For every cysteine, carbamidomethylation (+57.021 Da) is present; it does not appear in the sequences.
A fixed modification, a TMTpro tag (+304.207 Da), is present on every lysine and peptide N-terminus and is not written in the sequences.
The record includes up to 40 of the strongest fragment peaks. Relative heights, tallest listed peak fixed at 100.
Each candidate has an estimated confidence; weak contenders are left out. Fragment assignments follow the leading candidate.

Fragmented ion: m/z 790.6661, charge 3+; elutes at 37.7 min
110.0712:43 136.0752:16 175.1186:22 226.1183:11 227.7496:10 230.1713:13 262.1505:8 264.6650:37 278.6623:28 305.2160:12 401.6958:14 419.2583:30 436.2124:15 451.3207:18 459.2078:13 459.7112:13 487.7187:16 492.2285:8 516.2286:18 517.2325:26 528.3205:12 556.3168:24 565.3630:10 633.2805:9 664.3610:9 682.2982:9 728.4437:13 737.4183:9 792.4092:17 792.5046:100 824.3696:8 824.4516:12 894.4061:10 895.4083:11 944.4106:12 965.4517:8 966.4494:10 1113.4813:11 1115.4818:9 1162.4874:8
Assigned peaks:
y(1) +R	175.1186
y(2) +S	262.1505
y(4) +SS	436.2124
b(2) +GG	419.2583
b(3) +H	556.3168
b(3)(2+)	278.6623
b(5)(2+) +MD	401.6958
b(6)(2+) +D	459.2078
b(7)(2+) +G	487.7187
b(8)(2+) +G	516.2286
a(3)	528.3205
imm. H	110.0712
imm. Y	136.0752
intact tag	305.2160
b(6)(2+) isotope	459.7112
Candidate: GGHMDDGGYSM(+15.99)NFNMSSSR [0.75] or GGHMDDGGYSMNFNM(+15.99)SSSR [0.20]

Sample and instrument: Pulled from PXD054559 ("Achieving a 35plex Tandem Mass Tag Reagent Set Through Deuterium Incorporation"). Taxon: Homo sapiens. The sample: material: cells. The proteins were cleaved with trypsin. Ions fragmented via HCD.